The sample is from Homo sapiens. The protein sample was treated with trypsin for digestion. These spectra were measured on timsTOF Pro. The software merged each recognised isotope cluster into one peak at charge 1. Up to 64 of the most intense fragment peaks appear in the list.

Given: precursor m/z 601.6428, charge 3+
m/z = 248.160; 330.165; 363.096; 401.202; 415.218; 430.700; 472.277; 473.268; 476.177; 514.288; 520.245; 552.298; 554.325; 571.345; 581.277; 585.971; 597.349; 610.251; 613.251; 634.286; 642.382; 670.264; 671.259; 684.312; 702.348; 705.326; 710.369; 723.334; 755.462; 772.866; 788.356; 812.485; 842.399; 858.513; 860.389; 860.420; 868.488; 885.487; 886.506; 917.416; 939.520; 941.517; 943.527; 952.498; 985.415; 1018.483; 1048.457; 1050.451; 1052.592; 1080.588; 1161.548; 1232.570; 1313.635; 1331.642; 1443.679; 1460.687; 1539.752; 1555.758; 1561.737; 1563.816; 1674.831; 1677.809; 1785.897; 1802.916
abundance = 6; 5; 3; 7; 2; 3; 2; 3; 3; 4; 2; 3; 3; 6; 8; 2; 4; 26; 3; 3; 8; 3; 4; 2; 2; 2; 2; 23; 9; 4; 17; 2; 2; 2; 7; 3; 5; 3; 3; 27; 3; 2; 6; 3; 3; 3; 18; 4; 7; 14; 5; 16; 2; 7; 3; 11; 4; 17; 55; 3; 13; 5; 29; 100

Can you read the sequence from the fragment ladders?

The 3+ precursor ion, m/z 601.6428, has neutral mass 1801.907 Da.

y ions, from the C-terminus, starting at water plus a proton (19.018):
y2 248.160: +229.142 = perhaps K + T (order unknown)
y? 610.251: +362.091 = a gap (residues unknown)
y? 723.334: +113.083 = L/I
y? 860.389: +137.055 = H
y? 917.416: +57.027 = G
y? 1048.457: +131.041 = M
y? 1161.548: +113.091 = L/I
y? 1232.570: +71.022 = A
y? 1331.642: +99.072 = V
y? 1460.687: +129.045 = E
y? 1561.737: +101.050 = T
y? 1674.831: +113.094 = L/I
Step from the final y ion to the whole peptide (MH+): 128.08 = K

The b ladder begins at 1.007 (a proton) and is read from the N-terminus:
b? 472.277: +471.270 = a gap (residues unknown)
b? 571.345: +99.068 = V
b? 642.382: +71.037 = A
b? 755.462: +113.080 = L/I
b? 886.506: +131.044 = M
b? 943.527: +57.021 = G
b? 1080.588: +137.061 = H
b? 1555.758: +475.170 = a gap (residues unknown)
Remaining mass between the last b ion and MH+ - H2O: 229.15 = perhaps K + T (order unknown)

These steps get as far as KLTEVALMGHL[gap 362.091][gap 229.142], leaving the gaps open. L stands for leucine or isoleucine, which have the same mass.

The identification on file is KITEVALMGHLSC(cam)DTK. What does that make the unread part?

SC(cam)D accounts for the 362.091 gap (calc. 362.090).
TK accounts for the 229.142 gap (calc. 229.143).
Peptide mass: 1801.907 Da (calculated).

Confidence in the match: confident
Peak annotations:
- 248.160: y_2
- 330.165: internal TEV
- 363.096: internal SC(cam)D
- 401.202: internal TEVA
- 430.700: y_7²⁺
- 472.277: b_4
- 554.325: b_5-NH3
- 571.345: b_5
- 581.277: y_10²⁺
- 610.251: y_5
- 642.382: b_6
- 705.326: y_6-H2O
- 723.334: y_6
- 755.462: b_7
- 772.866: y_14-NH3²⁺
- 858.513: a_8
- 860.389: y_7
- 868.488: b_8-H2O
- 886.506: b_8
- 917.416: y_8
- 943.527: b_9
- 1048.457: y_9
- 1052.592: a_10
- 1080.588: b_10
- 1161.548: y_10
- 1232.570: y_11
- 1313.635: y_12-H2O
- 1331.642: y_12
- 1460.687: y_13
- 1555.758: b_14
- 1561.737: y_14
- 1674.831: y_15
- 1802.916: prec